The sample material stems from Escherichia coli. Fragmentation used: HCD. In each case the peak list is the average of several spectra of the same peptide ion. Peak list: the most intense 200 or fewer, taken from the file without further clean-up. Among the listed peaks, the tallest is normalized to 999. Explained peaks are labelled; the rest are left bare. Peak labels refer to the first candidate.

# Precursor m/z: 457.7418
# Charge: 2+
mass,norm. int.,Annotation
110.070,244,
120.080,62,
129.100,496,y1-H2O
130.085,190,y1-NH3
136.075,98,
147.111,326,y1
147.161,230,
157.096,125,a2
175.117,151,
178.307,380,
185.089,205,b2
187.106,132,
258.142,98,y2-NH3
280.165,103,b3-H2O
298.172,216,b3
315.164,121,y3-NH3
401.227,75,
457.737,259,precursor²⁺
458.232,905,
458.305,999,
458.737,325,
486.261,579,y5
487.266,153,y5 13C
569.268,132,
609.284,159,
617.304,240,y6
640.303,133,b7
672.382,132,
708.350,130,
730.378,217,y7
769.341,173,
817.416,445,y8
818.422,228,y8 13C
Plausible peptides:
#1 PSIMPGGQK (firm, 99%)
PTMs: none
Intensity explained: 49%
From protein: 6-phosphogluconate dehydrogenase, decarboxylating (gnd, P00350)